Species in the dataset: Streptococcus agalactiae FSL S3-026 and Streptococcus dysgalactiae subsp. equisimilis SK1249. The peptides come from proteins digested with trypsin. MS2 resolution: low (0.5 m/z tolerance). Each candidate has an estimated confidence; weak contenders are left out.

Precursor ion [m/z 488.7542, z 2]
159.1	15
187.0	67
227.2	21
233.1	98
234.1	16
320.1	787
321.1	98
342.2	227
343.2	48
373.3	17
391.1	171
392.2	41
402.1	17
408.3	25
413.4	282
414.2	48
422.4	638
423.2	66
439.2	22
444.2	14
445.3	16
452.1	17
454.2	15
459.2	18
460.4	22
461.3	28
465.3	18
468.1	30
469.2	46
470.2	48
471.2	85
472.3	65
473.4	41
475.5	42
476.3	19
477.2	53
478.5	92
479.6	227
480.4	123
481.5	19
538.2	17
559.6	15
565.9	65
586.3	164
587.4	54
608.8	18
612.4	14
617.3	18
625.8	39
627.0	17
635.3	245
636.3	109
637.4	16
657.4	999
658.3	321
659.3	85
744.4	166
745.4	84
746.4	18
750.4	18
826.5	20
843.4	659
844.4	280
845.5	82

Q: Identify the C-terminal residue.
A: Aspartate, written D.

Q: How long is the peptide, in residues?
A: 9 amino acid residues.

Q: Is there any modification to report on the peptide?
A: No, nothing to report.

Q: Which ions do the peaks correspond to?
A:
  657.4 b6
  320.1 y3
  843.4 b8
  658.3 b6 isotope
  844.4 b8 isotope
  635.3 y6
  342.2 b3
  479.6 parent-H2O++
  391.1 y4
  744.4 b7
  586.3 b5
  636.3 y6 isotope
  233.1 y2
  745.4 b7 isotope
  587.4 b5 isotope
  392.2 y4 isotope
  439.2 b4
  227.2 b2

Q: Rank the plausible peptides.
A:
1. ILDPFASVD, near certain